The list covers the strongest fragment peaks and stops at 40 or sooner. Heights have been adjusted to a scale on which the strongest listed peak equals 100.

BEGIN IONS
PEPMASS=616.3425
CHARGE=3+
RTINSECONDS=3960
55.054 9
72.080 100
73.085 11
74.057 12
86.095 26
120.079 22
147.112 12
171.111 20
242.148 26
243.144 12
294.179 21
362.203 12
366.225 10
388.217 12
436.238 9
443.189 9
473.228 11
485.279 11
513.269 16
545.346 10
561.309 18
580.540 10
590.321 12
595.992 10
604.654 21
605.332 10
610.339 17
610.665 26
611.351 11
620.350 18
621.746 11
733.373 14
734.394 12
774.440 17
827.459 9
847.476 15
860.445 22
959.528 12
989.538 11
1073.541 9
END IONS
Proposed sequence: KGDLFLADVNTQLK(carb)NK (confidence 35%); or KGDLFLADVNTQLKNK(carb) (confidence 5%)
Precursor neutral mass: 1846.006 Da
Annotated peaks under the best match: 147.11 -> y1 +K, 545.35 -> y4 +LK(carb)N, 774.44 -> y6 +TQ, 561.31 -> b5, 860.45 -> b8 +LAD, 959.53 -> b9 +V, 243.14 -> y2-H2O, 436.24 -> y7-NH3++, 485.28 -> y8-H2O++, 610.34 -> parent-H2O+++, 610.67 -> parent-NH3+++, 72.08 -> Imm-V, 86.10 -> Imm-L/I, 120.08 -> Imm-F

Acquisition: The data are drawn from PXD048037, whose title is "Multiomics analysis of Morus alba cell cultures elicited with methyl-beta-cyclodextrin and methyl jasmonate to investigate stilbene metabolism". Sample: Morus alba. Conditions of this sample: material: suspension culture cells; extract: total protein, phenol extraction, tryptic digest. Peptides were generated by digestion with trypsin. MS/MS on 6550 iFunnel Q-TOF LC/MS, fragmentation by CID.